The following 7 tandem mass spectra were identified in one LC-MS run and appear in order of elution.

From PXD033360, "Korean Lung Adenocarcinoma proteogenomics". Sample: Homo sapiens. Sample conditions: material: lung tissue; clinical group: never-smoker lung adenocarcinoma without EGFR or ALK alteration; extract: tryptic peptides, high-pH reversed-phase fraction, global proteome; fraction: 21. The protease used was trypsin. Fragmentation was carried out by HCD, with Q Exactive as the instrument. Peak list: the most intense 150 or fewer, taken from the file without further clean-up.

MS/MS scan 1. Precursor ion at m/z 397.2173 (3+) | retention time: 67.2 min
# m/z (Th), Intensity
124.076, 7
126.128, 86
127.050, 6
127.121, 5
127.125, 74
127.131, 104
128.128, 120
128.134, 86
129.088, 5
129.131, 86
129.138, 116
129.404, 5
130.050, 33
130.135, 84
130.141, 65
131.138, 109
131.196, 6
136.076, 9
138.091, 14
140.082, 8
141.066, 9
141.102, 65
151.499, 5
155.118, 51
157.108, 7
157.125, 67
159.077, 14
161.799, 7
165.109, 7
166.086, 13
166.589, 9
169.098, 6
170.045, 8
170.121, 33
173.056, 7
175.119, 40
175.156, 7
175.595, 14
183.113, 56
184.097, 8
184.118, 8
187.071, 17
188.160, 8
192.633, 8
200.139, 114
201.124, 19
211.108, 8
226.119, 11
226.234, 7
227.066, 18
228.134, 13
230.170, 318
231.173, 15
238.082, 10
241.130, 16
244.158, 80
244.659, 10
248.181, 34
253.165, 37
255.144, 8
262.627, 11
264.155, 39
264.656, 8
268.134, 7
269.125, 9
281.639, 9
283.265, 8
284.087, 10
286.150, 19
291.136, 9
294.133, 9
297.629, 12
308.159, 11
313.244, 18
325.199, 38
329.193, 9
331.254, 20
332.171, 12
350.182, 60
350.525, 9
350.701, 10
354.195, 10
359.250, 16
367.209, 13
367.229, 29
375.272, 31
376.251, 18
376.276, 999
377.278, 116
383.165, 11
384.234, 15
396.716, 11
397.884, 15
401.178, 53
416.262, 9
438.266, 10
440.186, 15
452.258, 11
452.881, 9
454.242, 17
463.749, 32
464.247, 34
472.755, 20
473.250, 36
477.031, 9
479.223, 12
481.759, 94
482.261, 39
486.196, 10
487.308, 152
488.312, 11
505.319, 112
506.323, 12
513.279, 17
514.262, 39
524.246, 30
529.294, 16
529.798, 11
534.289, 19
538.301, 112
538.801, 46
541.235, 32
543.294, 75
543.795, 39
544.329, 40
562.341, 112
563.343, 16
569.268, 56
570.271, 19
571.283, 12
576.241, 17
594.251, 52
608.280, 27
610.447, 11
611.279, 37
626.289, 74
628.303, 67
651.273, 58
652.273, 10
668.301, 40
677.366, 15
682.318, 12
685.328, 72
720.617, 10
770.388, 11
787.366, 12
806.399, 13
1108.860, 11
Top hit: NLREDGEK[+229.1629] - almost certain
Cleavages seen: 7 of 7
Observed mass: 1188.630 Da
Assigned peaks:
tag reporter	126.13
tag reporter	127.12
tag reporter	127.13
tag reporter	127.13
tag reporter	128.13
tag reporter	128.13
tag reporter	129.13
tag reporter	129.14
tag reporter	130.14
tag reporter	130.14
tag reporter	131.14
int(GE-CO)	159.08
int(DG)	173.06
int(GE)	187.07
a(2)	200.14
b(2)-NH3	211.11
b(2)	228.13
tag ion	230.17
tag ion M+1	231.17
y(2)-H2O^2	244.16
y(2)-H2O^2 M+1	244.66
y(2)^2	253.17
int(RE)	286.15
y(1)-NH3	359.25
b(3)-NH3	367.21
y(1)	376.28
y(1) M+1	377.28
int(RED-H2O)	383.17
b(3)	384.23
int(RED)	401.18
y(6)-H2O^2	472.76
y(6)-NH3^2	473.25
y(6)^2	481.76
y(6)^2 M+1	482.26
y(2)-H2O	487.31
y(2)-H2O M+1	488.31
y(2)	505.32
y(2) M+1	506.32
b(4)	513.28
int(LRED)	514.26
y(7)-H2O^2	529.29
y(7)-H2O^2 M+1	529.80
y(7)^2	538.30
y(7)^2 M+1	538.80
y(3)-H2O	544.33
y(3)	562.34
y(3) M+1	563.34
b(5)-NH3	611.28
b(5)	628.30
b(6)-NH3	668.30
y(4)	677.37
b(6)	685.33

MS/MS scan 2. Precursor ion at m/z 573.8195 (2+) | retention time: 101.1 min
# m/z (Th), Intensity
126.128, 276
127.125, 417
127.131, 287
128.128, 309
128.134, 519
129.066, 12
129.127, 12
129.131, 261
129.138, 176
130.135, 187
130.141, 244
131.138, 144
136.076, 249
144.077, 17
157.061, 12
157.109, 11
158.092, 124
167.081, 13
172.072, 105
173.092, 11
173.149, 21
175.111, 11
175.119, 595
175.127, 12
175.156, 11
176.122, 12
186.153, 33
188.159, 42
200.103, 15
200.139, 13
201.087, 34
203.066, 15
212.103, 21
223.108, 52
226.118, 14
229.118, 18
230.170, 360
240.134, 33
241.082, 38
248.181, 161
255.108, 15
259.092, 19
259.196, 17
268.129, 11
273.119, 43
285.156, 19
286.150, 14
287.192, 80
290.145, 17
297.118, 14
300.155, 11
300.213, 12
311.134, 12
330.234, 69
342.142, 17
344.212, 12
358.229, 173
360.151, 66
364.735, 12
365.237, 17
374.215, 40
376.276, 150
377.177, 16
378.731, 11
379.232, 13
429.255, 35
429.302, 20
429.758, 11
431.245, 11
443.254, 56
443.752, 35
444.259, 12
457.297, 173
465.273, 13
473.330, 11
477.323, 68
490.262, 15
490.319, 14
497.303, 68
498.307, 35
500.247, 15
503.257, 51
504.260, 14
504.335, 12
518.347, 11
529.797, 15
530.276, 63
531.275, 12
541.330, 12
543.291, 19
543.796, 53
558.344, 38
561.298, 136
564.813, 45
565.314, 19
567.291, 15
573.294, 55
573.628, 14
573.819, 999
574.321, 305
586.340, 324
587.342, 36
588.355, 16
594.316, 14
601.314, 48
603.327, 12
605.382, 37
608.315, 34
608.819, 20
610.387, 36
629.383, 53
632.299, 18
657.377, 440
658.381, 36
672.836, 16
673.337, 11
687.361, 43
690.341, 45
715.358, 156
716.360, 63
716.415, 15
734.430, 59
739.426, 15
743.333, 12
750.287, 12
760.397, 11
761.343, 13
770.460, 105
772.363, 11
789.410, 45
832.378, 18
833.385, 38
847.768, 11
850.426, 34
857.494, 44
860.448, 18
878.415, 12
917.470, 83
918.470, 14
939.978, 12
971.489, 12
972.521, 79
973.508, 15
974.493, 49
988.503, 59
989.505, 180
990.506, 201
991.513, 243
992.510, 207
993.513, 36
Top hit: [+229.1629]-GAVEAISDR - almost certain
Cleavages seen: 8 of 8
Observed mass: 1145.624 Da
Assigned peaks:
tag reporter	126.13
tag reporter	127.13
tag reporter	127.13
tag reporter	128.13
tag reporter	128.13
tag reporter	129.13
tag reporter	129.13
tag reporter	129.14
tag reporter	130.14
tag reporter	130.14
tag reporter	131.14
y(1)-H2O	157.11
y(1)-NH3	158.09
int(EA-CO)	173.09
y(1)	175.12
y(1) M+1	176.12
int(EA)	201.09
int(SD)	203.07
int(VE)	229.12
tag ion	230.17
a(1)	259.20
y(2)-NH3	273.12
b(1)	287.19
y(2)	290.15
int(AVE)	300.16
a(2)	330.23
b(2)	358.23
y(3)-NH3	360.15
y(3)	377.18
a(3)	429.30
b(3)	457.30
y(4)	490.26
y(5)-H2O	543.29
a(4)	558.34
y(5)	561.30
p-H2O^2	564.81
p-H2O^2 M+1	565.31
p^2	573.82
p^2 M+1	574.32
b(4)	586.34
b(4) M+1	587.34
a(5)	629.38
b(5)	657.38
b(5) M+1	658.38
y(6)	690.34
b(6)	770.46
y(7)	789.41
b(7)	857.49
y(8)	860.45
b(8)	972.52

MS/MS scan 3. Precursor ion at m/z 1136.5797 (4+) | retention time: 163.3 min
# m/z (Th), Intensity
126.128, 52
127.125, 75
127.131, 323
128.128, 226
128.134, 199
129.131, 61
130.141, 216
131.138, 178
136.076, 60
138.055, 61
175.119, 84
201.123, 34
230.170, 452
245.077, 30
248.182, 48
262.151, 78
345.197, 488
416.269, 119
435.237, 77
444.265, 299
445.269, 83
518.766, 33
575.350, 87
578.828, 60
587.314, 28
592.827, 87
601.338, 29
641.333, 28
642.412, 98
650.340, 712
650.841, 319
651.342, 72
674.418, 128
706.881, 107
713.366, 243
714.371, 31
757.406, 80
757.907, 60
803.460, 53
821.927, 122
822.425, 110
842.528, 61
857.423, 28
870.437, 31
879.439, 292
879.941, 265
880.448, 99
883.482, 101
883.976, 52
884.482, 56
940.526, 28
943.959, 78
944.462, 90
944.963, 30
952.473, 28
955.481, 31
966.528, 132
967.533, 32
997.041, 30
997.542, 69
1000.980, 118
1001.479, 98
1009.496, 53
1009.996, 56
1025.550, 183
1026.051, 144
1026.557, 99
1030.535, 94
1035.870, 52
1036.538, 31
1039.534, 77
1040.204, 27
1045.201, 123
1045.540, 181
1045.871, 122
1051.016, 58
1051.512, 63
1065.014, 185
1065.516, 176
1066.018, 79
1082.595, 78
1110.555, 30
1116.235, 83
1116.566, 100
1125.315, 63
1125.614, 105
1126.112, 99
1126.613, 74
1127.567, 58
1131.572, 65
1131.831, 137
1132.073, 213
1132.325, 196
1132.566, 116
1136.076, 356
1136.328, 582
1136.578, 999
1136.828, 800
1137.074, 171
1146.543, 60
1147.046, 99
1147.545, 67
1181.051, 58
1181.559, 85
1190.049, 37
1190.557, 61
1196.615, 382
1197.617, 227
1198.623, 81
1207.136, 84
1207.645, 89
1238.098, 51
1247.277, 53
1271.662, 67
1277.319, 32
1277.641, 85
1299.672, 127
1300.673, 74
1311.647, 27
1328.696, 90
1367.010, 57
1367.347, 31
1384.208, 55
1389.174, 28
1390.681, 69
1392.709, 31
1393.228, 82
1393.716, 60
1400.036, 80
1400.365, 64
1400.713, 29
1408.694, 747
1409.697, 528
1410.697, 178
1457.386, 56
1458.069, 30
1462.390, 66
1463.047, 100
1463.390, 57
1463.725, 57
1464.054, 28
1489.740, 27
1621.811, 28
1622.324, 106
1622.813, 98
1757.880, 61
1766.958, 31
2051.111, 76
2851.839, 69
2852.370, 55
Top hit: [+229.1629]-DVPGDRTTIDLTEDENQYSIGNLK[+229.1629]PDTEYEVSLISR isolated at M+2 - almost certain
Cleavages seen: 27 of 35
Observed mass: 4542.290 Da (M+2 peak)
Assigned peaks:
tag reporter	126.13
tag reporter	127.13
tag reporter	127.13
tag reporter	128.13
tag reporter	128.13
tag reporter	129.13
tag reporter	130.14
tag reporter	131.14
immonium Y	136.08
y(1)	175.12
int(SI)	201.12
tag ion	230.17
int(ED)	245.08
y(2)	262.15
b(1)	345.20
a(2)	416.27
b(6)^2	435.24
b(2)	444.27
b(2) M+1	445.27
y(5)	575.35
b(9)^2	592.83
b(10)-H2O^2	641.33
int(GNLK[+229.1629])	642.41
b(10)^2	650.34
b(10)^2 M+1	650.84
b(10)^2 M+2	651.34
y(6)	674.42
b(11)^2	706.88
b(5)	713.37
b(5) M+1	714.37
b(12)^2	757.41
b(12)^2 M+1	757.91
y(7)	803.46
b(13)^2	821.93
b(13)^2 M+1	822.43
b(14)-H2O^2	870.44
b(14)^2	879.44
b(14)^2 M+1	879.94
b(14)^2 M+2	880.45
y(13)^2	883.48
y(13)^2 M+1	883.98
y(13)^2 M+2	884.48
b(15)^2	943.96
b(15)^2 M+1	944.46
b(15)^2 M+2	944.96
y(8)	966.53
y(8) M+1	967.53
y(15)^2	997.04
y(15)^2 M+1	997.54
b(16)^2	1000.98
b(16)^2 M+1	1001.48
y(16)^2	1025.55
y(16)^2 M+1	1026.05
y(16)^2 M+2	1026.56
b(24)^3	1045.20
b(24)^3 M+1	1045.54
b(24)^3 M+2	1045.87
b(17)^2	1065.01
b(17)^2 M+1	1065.52
b(17)^2 M+2	1066.02
y(18)^2	1125.61
y(18)^2 M+1	1126.11
y(18)^2 M+2	1126.61
p-H2O^4	1131.57
p-NH3^4	1131.83
p-NH3^4 M+1	1132.07
p-NH3^4 M+2	1132.33
p-NH3^4 M+3	1132.57
p^4	1136.08
p^4 M+1	1136.33
p^4 M+2	1136.58
p^4 M+3	1136.83
b(18)^2	1146.54
b(18)^2 M+1	1147.05
b(18)^2 M+2	1147.55
b(19)-H2O^2	1181.05
b(19)-H2O^2 M+1	1181.56
b(19)^2	1190.05
b(19)^2 M+1	1190.56
y(10)	1196.62
y(10) M+1	1197.62
y(10) M+2	1198.62
y(19)^2	1207.14
y(19)^2 M+1	1207.65
b(20)-NH3^2	1238.10
b(10)	1299.67
b(10) M+1	1300.67
y(11)	1311.65
y(22)-NH3^2	1384.21
y(12)-H2O	1390.68
y(22)^2	1392.71
y(12)	1408.69
y(12) M+1	1409.70
y(12) M+2	1410.70
y(26)^2	1621.81
y(26)^2 M+1	1622.32
y(26)^2 M+2	1622.81
b(14)	1757.88

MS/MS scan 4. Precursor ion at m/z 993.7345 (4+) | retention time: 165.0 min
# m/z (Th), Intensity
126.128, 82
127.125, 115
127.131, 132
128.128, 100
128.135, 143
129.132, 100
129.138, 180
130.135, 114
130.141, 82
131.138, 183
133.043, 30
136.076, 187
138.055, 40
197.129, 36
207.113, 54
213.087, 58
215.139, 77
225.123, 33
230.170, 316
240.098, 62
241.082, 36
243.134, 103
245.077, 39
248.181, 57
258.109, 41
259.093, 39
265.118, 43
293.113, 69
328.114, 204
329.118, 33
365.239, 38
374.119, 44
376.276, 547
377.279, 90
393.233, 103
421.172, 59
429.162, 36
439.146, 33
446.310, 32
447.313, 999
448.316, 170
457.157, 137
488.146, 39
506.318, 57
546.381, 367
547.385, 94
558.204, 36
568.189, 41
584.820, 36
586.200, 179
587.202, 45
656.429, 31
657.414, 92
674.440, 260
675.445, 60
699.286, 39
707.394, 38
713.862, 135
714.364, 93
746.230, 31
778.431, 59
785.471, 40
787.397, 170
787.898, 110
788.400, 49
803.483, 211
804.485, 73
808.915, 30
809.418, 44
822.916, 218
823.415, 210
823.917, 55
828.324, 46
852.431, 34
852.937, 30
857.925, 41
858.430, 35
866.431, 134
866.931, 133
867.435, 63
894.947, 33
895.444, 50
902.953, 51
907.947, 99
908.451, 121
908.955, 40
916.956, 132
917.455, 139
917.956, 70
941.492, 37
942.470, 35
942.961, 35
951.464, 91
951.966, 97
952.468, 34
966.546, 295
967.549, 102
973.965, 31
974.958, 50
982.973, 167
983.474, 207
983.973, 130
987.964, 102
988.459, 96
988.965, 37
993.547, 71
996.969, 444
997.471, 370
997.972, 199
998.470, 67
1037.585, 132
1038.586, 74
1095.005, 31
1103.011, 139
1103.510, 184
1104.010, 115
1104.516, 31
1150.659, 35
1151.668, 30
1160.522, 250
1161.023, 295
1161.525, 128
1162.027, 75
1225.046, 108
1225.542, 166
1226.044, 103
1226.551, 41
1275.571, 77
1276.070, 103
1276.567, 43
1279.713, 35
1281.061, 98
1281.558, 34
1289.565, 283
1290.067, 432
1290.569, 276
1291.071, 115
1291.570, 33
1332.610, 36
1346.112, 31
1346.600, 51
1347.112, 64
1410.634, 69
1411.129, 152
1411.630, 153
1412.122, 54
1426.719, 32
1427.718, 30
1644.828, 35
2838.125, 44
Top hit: [+229.1629]-YLSNAYAREEFASTC[+57.0215]PDDEEIELAYEQVAK[+229.1629] isolated at M+2 - almost certain
Cleavages seen: 25 of 29
Observed mass: 3970.909 Da (M+2 peak)
Assigned peaks:
tag reporter	126.13
tag reporter	127.13
tag reporter	127.13
tag reporter	128.13
tag reporter	128.14
tag reporter	129.13
tag reporter	129.14
tag reporter	130.14
tag reporter	130.14
tag reporter	131.14
immonium C(cam)	133.04
immonium Y	136.08
int(PD)	213.09
int(EI-CO)	215.14
int(EI-H2O)	225.12
tag ion	230.17
int(EQ-H2O)	240.10
int(EE-H2O)	241.08
int(EI)	243.13
int(DE)	245.08
int(EQ)	258.11
int(EE)	259.09
int(YE-CO)	265.12
int(YE)	293.11
int(PDD)	328.11
int(PDD) M+1	329.12
a(1)	365.24
int(DEE)	374.12
y(1)	376.28
y(1) M+1	377.28
b(1)	393.23
int(YEQ)	421.17
y(2)	447.31
y(2) M+1	448.32
int(PDDE)	457.16
int(C[+57.0215]PDD)	488.15
b(2)	506.32
y(3)	546.38
y(3) M+1	547.39
b(8)^2	584.82
int(PDDEE)	586.20
int(PDDEE) M+1	587.20
y(4)-H2O	656.43
y(4)-NH3	657.41
y(4)	674.44
y(4) M+1	675.45
int(PDDEEI)	699.29
b(4)	707.39
b(10)^2	713.86
b(10)^2 M+1	714.36
b(5)	778.43
y(5)-H2O	785.47
b(11)^2	787.40
b(11)^2 M+1	787.90
b(11)^2 M+2	788.40
y(5)	803.48
y(5) M+1	804.49
b(12)^2	822.92
b(12)^2 M+1	823.42
b(12)^2 M+2	823.92
b(13)-NH3^2	857.93
b(13)-NH3^2 M+1	858.43
b(13)^2	866.43
b(13)^2 M+1	866.93
b(13)^2 M+2	867.44
b(14)-H2O^2	907.95
b(14)-H2O^2 M+1	908.45
b(14)-H2O^2 M+2	908.96
b(14)^2	916.96
b(14)^2 M+1	917.46
b(14)^2 M+2	917.96
b(6)	941.49
y(6)	966.55
y(6) M+1	967.55
b(15)-H2O^2	987.96
b(15)-H2O^2 M+1	988.46
b(15)-H2O^2 M+2	988.97
b(15)^2	996.97
b(15)^2 M+1	997.47
b(15)^2 M+2	997.97
b(15)^2 M+3	998.47
y(7)	1037.59
y(7) M+1	1038.59
b(17)^2	1103.01
b(17)^2 M+1	1103.51
b(17)^2 M+2	1104.01
b(17)^2 M+3	1104.52
y(8)	1150.66
y(8) M+1	1151.67
b(18)^2	1160.52
b(18)^2 M+1	1161.02
b(18)^2 M+2	1161.53
b(18)^2 M+3	1162.03
b(19)^2	1225.05
b(19)^2 M+1	1225.54
b(19)^2 M+2	1226.04
b(19)^2 M+3	1226.55
y(9)	1279.71
b(20)-NH3^2	1281.06
b(20)-NH3^2 M+1	1281.56
b(20)^2	1289.57
b(20)^2 M+1	1290.07
b(20)^2 M+2	1290.57
b(20)^2 M+3	1291.07
b(21)^2	1346.11
b(22)^2	1410.63
b(22)^2 M+1	1411.13
b(22)^2 M+2	1411.63
b(22)^2 M+3	1412.12
b(10)	1426.72
b(10) M+1	1427.72
b(12)	1644.83

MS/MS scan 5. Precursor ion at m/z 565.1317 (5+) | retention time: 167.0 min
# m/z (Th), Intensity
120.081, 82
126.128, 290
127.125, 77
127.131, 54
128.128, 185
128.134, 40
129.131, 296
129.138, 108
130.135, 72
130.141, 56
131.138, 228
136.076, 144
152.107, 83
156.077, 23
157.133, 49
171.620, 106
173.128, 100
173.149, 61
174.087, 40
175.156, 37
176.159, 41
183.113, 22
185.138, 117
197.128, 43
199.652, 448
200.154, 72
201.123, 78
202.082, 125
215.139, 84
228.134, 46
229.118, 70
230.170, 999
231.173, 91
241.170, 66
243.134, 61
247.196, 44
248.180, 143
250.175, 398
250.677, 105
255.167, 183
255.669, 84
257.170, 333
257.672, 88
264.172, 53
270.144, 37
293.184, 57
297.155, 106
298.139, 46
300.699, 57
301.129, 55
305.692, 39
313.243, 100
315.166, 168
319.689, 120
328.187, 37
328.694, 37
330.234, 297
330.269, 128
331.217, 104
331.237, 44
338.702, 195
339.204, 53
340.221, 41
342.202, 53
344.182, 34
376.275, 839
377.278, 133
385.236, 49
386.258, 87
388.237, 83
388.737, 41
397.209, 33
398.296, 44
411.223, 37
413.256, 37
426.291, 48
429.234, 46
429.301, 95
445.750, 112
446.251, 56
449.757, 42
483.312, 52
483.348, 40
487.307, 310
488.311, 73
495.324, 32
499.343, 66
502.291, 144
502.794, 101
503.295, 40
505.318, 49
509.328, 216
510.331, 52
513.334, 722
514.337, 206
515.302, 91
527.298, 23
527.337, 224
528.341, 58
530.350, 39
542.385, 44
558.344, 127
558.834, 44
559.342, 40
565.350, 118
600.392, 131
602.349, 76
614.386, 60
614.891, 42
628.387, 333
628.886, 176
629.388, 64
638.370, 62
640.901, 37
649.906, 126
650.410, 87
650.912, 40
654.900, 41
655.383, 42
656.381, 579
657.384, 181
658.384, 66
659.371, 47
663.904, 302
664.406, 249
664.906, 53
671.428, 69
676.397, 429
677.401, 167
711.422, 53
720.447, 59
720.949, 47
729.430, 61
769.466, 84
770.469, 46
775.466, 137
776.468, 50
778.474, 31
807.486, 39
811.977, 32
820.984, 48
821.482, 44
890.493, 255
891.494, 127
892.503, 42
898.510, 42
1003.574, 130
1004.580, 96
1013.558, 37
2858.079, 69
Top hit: [+229.1629]-M[+15.9949]LTELEK[+229.1629]ALNSIIDVYHK[+229.1629] isolated at M+1 - almost certain
Cleavages seen: 9 of 17
Observed mass: 2820.622 Da (M+1 peak)
Assigned peaks:
tag reporter	126.13
tag reporter	127.13
tag reporter	127.13
tag reporter	128.13
tag reporter	128.13
tag reporter	129.13
tag reporter	129.14
tag reporter	130.14
tag reporter	130.14
tag reporter	131.14
immonium Y	136.08
tag ion	230.17
tag ion M+1	231.17
y(2)^2	257.17
y(2)^2 M+1	257.67
int(LNS-H2O)	297.16
int(LNS)	315.17
int(IDV)	328.19
y(3)^2	338.70
y(3)^2 M+1	339.20
int(IID)	342.20
int(LTE)	344.18
y(1)	376.28
y(1) M+1	377.28
y(4)^2	388.24
y(4)^2 M+1	388.74
b(2)-CH4SO	426.29
int(SIID)	429.23
y(5)^2	445.75
y(5)^2 M+1	446.25
y(2)-H2O	495.32
y(6)^2	502.29
y(6)^2 M+1	502.79
y(6)^2 M+2	503.30
y(2)	513.33
y(2) M+1	514.34
b(3)-CH4SO	527.34
b(3)-CH4SO M+1	528.34
int(K[+229.1629]AL)	542.39
int(EK[+229.1629]A)	558.34
y(7)^2	558.83
int(LEK[+229.1629])	600.39
y(8)^2	602.35
b(4)-CH4SO	656.38
b(4)-CH4SO M+1	657.38
y(3)-H2O	658.38
y(9)^2	659.37
int(LEK[+229.1629]A)	671.43
y(3)	676.40
y(3) M+1	677.40
int(ELEK[+229.1629])	729.43
b(5)-CH4SO	769.47
b(5)-CH4SO M+1	770.47
y(4)	775.47
y(4) M+1	776.47
y(5)	890.49
y(5) M+1	891.49
y(5) M+2	892.50
b(6)-CH4SO	898.51
y(6)	1003.57
y(6) M+1	1004.58

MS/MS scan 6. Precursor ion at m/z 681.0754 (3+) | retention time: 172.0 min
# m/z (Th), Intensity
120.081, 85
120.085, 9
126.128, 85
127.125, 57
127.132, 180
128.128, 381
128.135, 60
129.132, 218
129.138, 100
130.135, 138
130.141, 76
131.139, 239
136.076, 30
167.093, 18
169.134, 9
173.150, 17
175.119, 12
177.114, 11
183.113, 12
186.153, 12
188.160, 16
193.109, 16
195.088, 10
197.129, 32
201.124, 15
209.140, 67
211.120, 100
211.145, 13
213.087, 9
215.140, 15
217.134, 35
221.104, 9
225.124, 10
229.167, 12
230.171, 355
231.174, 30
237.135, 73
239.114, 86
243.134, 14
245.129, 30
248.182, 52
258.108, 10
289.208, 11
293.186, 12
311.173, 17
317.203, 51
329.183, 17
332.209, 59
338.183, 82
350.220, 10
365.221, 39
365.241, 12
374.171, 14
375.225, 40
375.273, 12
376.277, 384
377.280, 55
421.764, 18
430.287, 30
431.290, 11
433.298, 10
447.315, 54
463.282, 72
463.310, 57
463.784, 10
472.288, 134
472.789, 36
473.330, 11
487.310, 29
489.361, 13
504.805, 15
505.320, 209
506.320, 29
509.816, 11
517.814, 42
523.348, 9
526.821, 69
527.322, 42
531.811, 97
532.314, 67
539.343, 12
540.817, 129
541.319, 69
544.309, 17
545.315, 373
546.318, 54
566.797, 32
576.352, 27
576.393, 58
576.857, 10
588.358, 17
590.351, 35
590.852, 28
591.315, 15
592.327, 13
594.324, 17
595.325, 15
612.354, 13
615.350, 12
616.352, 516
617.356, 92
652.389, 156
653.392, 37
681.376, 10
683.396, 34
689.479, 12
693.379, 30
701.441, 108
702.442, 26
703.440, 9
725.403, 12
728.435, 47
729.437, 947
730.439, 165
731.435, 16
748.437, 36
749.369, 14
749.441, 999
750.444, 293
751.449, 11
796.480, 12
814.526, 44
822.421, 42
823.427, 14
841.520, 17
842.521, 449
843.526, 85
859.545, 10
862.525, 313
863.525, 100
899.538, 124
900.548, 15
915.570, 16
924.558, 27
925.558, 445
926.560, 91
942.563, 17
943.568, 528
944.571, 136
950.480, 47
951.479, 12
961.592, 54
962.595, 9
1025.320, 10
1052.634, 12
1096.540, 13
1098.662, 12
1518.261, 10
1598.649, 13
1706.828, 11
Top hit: [+229.1629]-SLDALITHVLPFEK[+229.1629] - almost certain
Cleavages seen: 13 of 13
Observed mass: 2040.204 Da
Assigned peaks:
immonium F	120.08
tag reporter	126.13
tag reporter	127.13
tag reporter	127.13
tag reporter	128.13
tag reporter	128.14
tag reporter	129.13
tag reporter	129.14
tag reporter	130.14
tag reporter	130.14
tag reporter	131.14
int(IT-H2O)	197.13
int(HV-CO)	209.14
int(TH-CO)	211.12
int(LP)	211.15
int(IT)	215.14
int(PF-CO)	217.13
int(TH-H2O)	221.10
tag ion	230.17
tag ion M+1	231.17
int(HV)	237.14
int(TH)	239.11
int(PF)	245.13
a(1)	289.21
b(1)	317.20
int(THV)	338.18
int(HVL)	350.22
int(PFE)	374.17
y(4)^2	375.23
y(1)	376.28
y(1) M+1	377.28
b(2)	430.29
b(2) M+1	431.29
y(2)-H2O	487.31
y(2)	505.32
y(2) M+1	506.32
b(8)-H2O^2	531.81
b(8)-H2O^2 M+1	532.31
b(8)^2	540.82
b(8)^2 M+1	541.32
b(3)	545.32
b(3) M+1	546.32
a(4)	588.36
b(9)^2	590.35
b(9)^2 M+1	590.85
b(4)	616.35
b(4) M+1	617.36
y(3)	652.39
y(3) M+1	653.39
a(5)	701.44
a(5) M+1	702.44
a(5) M+2	703.44
b(5)	729.44
b(5) M+1	730.44
y(4)-H2O	731.44
y(4)	749.44
y(4) M+1	750.44
y(4) M+2	751.45
a(6)	814.53
b(6)	842.52
b(6) M+1	843.53
y(5)	862.53
y(5) M+1	863.53
a(7)	915.57
b(7)-H2O	925.56
b(7)-H2O M+1	926.56
b(7)	943.57
b(7) M+1	944.57
y(6)	961.59
y(6) M+1	962.60
y(7)	1098.66

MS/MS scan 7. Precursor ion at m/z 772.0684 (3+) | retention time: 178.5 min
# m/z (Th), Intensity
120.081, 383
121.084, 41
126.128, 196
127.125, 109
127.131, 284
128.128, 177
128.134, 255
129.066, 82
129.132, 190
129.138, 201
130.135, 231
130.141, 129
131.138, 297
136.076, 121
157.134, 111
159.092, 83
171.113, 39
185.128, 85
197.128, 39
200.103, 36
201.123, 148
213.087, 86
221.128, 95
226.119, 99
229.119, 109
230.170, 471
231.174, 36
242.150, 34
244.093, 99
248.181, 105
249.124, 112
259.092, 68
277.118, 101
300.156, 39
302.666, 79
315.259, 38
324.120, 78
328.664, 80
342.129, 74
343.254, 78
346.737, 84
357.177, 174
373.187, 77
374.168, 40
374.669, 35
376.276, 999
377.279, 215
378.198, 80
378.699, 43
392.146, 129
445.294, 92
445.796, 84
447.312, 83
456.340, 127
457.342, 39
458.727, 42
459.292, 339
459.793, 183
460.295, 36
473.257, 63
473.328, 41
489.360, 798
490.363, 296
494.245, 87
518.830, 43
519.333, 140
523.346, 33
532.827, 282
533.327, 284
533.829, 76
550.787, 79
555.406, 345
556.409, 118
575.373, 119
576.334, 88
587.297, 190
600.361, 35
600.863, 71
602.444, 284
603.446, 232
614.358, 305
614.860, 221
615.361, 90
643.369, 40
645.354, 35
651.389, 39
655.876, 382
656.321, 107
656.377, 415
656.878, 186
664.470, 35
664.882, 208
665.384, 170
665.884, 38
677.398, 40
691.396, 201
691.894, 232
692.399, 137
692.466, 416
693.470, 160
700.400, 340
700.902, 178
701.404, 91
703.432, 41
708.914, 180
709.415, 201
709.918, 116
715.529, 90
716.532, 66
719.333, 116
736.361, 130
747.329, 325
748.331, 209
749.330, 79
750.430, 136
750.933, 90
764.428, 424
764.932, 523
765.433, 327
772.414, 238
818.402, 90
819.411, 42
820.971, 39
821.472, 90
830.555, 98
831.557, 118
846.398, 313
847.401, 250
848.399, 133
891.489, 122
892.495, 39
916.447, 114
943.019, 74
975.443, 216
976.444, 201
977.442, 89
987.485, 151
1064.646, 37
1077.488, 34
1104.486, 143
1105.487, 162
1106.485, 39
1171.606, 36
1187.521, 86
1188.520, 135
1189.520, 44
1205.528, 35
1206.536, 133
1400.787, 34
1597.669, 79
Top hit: [+229.1629]-NENC[+57.0215]VEETFEDLLLK[+229.1629] isolated at M+3 - almost certain
Cleavages seen: 12 of 14
Observed mass: 2313.183 Da (M+3 peak)
Assigned peaks:
immonium F	120.08
immonium F M+1	121.08
tag reporter	126.13
tag reporter	127.13
tag reporter	127.13
tag reporter	128.13
tag reporter	128.13
tag reporter	129.13
tag reporter	129.14
tag reporter	130.14
tag reporter	130.14
tag reporter	131.14
tag ion	230.17
tag ion M+1	231.17
y(1)	376.28
y(1) M+1	377.28
int(FED)	392.15
b(2)	473.26
y(2)	489.36
y(2) M+1	490.36
b(3)	587.30
y(3)	602.44
y(3) M+1	603.45
y(4)	715.53
y(4) M+1	716.53
a(4)	719.33
b(4)	747.33
b(4) M+1	748.33
b(4) M+2	749.33
a(5)	818.40
a(5) M+1	819.41
y(5)	830.56
y(5) M+1	831.56
b(5)	846.40
b(5) M+1	847.40
b(5) M+2	848.40
b(6)	975.44
b(6) M+1	976.44
b(6) M+2	977.44
b(7)	1104.49
b(7) M+1	1105.49
b(7) M+2	1106.49
b(8)-H2O	1187.52
b(8)-H2O M+1	1188.52
b(8)-H2O M+2	1189.52
b(8)	1205.53
b(8) M+1	1206.54